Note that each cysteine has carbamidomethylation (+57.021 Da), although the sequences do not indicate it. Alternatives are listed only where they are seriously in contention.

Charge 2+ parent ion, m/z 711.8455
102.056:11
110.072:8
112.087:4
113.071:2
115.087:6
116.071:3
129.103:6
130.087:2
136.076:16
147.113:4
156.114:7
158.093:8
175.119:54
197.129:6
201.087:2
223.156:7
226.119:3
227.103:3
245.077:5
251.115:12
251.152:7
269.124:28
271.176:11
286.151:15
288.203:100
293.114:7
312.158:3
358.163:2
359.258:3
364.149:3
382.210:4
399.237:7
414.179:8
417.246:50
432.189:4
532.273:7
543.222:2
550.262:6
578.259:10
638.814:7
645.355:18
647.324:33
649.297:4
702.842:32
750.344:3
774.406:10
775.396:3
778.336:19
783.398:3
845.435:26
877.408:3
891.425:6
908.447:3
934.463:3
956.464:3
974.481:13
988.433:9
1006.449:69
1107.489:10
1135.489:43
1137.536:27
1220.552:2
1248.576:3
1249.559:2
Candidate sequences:
* ERYEAELDEIR | 99%
Mods: none; Monoisotopic mass: 1421.6787 Da; Mass error: -1.6 ppm; Source protein: Ketol-acid reductoisomerase, mitochondrial (ilv-2, P38674); Position in protein: 372-382; Observed mass: 1421.676 Da; Order not shown by the fragments: none
Peak annotations:
102.056:11 a1
110.072:8 n/a
112.087:4 imm. R-NH3
113.071:2 n/a
115.087:6 n/a
116.071:3 n/a
129.103:6 n/a
130.087:2 n/a
136.076:16 imm. Y
147.113:4 n/a
156.114:7 n/a
158.093:8 y1-NH3
175.119:54 y1
197.129:6 n/a
201.087:2 int EA
223.156:7 n/a
226.119:3 n/a
227.103:3 n/a
245.077:5 int DE
251.115:12 n/a
251.152:7 n/a
269.124:28 b2-NH3
271.176:11 y2-NH3
286.151:15 b2
288.203:100 y2
293.114:7 int YE
312.158:3 n/a
358.163:2 int ELD
359.258:3 n/a
364.149:3 int YEA
382.210:4 n/a
399.237:7 y3-H2O
414.179:8 n/a
417.246:50 y3
432.189:4 b3-NH3
532.273:7 y4
543.222:2 n/a
550.262:6 a4
578.259:10 b4
638.814:7 y10-NH3 2+
645.355:18 y5
647.324:33 y10 2+
649.297:4 b5
702.842:32 precursor-H2O 2+
750.344:3 a6
774.406:10 y6
775.396:3 n/a
778.336:19 b6
783.398:3 n/a
845.435:26 y7
877.408:3 n/a
891.425:6 b7
908.447:3 n/a
934.463:3 n/a
956.464:3 y8-H2O
974.481:13 y8
988.433:9 b8-H2O
1006.449:69 b8
1107.489:10 a9
1135.489:43 b9
1137.536:27 y9
1220.552:2 n/a
1248.576:3 b10
1249.559:2 n/a

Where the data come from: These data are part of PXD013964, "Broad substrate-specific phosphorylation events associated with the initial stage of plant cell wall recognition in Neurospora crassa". Sample origin: Neurospora crassa. Recorded for this sample: strain: FGSC 2489; genotype: wild type; medium: Vogel's salts, pre-grown on 2% sucrose; treatment: D-galacturonic acid + L-rhamnose; dose: 1 mM each; time: 2 minute. The proteins were cleaved with trypsin. Instrument: Q Exactive.